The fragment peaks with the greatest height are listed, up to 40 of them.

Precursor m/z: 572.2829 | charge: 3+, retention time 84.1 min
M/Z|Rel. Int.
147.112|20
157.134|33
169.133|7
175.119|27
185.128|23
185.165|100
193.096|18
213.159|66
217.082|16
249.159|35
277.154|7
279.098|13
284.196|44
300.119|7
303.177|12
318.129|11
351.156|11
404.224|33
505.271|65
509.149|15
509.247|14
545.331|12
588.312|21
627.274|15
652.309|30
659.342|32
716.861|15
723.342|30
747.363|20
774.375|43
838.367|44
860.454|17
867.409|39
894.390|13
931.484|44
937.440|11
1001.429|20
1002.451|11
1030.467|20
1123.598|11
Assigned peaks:
ion	m/z
a2	185.17
b2	213.16
y4	505.27
b3	284.20
y7	838.37
y7-CH4SO	774.38
AI-CO internal	157.13
y3	404.22
y6-CH4SO	659.34
y6	723.34
y5	652.31
y1	175.12
AI internal	185.13
y5-CH4SO	588.31
y8	1001.43
TD internal	217.08
YD internal	279.10
y2	303.18
TDT internal	318.13
y8-CH4SO	937.44
TDT-H2O internal	300.12
Peptide: IVAITDTYDAM[Oxidation]TTQR [99%]
Theoretical neutral mass: 1713.8244 Da
Mass error: +1.5 ppm
Share of listed intensity explained: 67%
Bond coverage: 10 of 14
Measured neutral mass: 1713.827 Da
Residues whose order the peaks leave open: I1-V2, I4-T7

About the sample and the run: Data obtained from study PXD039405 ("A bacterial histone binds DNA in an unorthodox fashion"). Experimental condition: organism: Bdellovibrio bacteriovorus; material: cells; extract: whole cell extract; method: Q Exactive, HCD, 120 min gradient. Proteins were subjected to digestion with trypsin. Dissociation method: HCD.